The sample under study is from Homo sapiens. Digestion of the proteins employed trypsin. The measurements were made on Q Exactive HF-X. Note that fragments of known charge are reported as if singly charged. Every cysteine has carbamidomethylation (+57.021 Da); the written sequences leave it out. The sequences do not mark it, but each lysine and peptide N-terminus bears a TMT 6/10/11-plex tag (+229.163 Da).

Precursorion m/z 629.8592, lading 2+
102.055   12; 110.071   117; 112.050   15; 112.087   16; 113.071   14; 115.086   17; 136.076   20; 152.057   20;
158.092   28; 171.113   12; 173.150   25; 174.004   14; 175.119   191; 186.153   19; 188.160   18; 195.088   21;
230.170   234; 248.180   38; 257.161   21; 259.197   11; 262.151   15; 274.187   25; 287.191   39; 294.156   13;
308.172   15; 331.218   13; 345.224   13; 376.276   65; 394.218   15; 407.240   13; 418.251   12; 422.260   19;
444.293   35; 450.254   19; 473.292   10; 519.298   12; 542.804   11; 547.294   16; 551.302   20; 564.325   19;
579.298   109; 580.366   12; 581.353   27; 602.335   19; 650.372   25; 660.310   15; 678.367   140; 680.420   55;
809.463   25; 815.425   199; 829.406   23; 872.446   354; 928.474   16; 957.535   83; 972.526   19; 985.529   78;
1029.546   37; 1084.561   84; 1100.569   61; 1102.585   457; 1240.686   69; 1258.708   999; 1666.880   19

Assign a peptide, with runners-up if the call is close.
{"GYEVHGIVR": "almost certain"}

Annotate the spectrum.
* 175.119 = y_1 +R
* 274.187 = y_2 +V
* 444.293 = y_4 +GI
* 581.353 = y_5 +H
* 680.420 = y_6 +V
* 809.463 = y_7 +E
* 972.526 = y_8 +Y
* 287.191 = b_1 +G
* 450.254 = b_2 +Y
* 579.298 = b_3 +E
* 678.367 = b_4 +V
* 815.425 = b_5 +H
* 872.446 = b_6 +G
* 985.529 = b_7 +I
* 542.804 = b_8++ +V
* 158.092 = y_1-NH3
* 257.161 = y_2-NH3
* 564.325 = y_5-NH3
* 259.197 = a_1
* 422.260 = a_2
* 551.302 = a_3
* 650.372 = a_4
* 957.535 = a_7
* 1258.708 = parent
* 294.156 = int(VHG)
* 308.172 = int(HGI)
* 407.240 = int(VHGI)
* 102.055 = immonium E
* 110.071 = immonium H
* 112.087 = immonium R-NH3
* 136.076 = immonium Y
* 230.170 = whole tag